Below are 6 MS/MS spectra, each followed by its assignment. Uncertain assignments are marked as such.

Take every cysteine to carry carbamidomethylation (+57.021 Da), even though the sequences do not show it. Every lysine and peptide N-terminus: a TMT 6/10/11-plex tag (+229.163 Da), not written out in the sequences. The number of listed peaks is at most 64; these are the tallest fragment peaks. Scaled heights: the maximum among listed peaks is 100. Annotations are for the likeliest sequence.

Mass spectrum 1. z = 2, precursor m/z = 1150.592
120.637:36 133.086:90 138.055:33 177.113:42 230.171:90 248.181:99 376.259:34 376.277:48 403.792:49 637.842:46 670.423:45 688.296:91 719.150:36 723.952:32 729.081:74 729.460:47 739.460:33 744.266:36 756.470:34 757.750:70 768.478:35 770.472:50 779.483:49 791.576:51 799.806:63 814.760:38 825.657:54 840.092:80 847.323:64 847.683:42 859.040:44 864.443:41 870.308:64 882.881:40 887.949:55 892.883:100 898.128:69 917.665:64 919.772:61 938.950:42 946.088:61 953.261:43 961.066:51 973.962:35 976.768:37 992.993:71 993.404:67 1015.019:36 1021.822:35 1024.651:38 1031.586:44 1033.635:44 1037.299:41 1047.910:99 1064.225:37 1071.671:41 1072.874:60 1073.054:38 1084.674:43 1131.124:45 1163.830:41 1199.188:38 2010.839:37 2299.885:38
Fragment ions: no assignments
Hits: no reliable match
Precursor neutral mass: 2299.169 Da

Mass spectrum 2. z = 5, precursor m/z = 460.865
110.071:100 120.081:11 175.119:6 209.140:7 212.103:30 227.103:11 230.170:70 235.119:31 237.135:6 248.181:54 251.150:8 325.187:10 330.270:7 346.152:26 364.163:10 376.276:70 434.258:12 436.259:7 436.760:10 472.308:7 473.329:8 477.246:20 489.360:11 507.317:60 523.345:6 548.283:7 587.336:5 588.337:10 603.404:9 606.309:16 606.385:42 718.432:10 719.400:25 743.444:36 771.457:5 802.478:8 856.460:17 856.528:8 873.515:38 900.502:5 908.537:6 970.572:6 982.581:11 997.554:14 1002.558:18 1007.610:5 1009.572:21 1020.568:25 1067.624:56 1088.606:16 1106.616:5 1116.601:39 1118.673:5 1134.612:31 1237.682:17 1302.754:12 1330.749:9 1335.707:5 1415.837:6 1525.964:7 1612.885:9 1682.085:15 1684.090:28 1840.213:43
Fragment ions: no assignments
Hits: not identified
Precursor neutral mass: 2299.289 Da

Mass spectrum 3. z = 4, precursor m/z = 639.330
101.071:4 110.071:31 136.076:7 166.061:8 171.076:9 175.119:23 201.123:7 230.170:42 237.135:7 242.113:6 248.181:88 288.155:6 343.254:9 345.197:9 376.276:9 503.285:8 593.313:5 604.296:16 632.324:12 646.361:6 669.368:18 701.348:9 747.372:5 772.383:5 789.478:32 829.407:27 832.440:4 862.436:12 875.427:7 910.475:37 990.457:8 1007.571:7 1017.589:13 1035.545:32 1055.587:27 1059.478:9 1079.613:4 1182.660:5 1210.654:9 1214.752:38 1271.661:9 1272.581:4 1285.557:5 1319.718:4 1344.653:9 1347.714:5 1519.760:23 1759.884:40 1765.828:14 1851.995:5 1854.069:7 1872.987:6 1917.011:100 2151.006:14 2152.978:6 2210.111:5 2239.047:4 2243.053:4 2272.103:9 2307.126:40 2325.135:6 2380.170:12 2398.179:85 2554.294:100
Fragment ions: no assignments
Hits: no reliable match
Precursor neutral mass: 2553.291 Da

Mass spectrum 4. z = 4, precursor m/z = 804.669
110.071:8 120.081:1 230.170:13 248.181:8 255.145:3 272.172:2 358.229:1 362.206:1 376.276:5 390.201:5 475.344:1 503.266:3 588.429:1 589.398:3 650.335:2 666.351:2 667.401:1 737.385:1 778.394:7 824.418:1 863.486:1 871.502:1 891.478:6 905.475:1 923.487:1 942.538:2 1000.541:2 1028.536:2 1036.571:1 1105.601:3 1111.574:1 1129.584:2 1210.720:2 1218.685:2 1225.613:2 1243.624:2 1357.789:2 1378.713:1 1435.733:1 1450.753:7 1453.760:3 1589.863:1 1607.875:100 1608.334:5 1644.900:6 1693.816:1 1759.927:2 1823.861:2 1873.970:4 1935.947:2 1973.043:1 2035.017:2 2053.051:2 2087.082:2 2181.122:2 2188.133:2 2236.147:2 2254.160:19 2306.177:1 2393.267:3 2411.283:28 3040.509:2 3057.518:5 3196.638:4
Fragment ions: no assignments
Hits: not identified
Precursor neutral mass: 3214.647 Da

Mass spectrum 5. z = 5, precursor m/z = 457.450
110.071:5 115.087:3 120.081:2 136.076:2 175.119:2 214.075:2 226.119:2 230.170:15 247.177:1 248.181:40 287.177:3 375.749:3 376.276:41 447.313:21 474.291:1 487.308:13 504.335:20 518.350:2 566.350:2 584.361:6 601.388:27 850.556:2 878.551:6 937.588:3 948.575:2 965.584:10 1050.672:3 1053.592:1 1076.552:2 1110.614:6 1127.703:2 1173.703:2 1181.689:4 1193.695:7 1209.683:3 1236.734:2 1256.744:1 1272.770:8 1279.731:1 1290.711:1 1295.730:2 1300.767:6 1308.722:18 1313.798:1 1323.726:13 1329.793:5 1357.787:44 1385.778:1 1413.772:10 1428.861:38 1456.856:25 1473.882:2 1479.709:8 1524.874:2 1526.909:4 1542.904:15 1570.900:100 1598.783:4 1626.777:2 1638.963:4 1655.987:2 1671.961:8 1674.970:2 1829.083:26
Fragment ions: no assignments
Hits: none found
Precursor neutral mass: 2282.214 Da

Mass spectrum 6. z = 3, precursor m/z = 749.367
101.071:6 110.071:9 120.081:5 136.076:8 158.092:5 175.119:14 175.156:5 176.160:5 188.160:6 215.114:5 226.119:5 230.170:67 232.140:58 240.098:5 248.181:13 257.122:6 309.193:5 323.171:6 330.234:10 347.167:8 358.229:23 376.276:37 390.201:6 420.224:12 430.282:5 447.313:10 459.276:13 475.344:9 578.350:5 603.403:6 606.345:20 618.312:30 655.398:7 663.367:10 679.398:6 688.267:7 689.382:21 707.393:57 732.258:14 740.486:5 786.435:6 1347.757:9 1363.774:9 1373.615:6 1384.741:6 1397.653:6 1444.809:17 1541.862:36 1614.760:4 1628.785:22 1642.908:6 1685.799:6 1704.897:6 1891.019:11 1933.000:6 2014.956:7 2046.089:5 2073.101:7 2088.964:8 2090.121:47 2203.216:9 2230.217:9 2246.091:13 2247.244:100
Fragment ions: no assignments
Hits: not identified
Precursor neutral mass: 2245.079 Da

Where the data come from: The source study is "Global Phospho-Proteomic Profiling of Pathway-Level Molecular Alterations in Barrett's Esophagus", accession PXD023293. The specimen is from Homo sapiens. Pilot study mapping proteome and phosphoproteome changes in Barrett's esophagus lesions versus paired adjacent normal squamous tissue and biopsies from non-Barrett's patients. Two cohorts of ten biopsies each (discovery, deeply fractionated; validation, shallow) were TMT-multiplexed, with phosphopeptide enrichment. Digested with trypsin. MS instrument: Q Exactive HF-X. Fragments with a clear isotope pattern were recalculated as singly charged ions.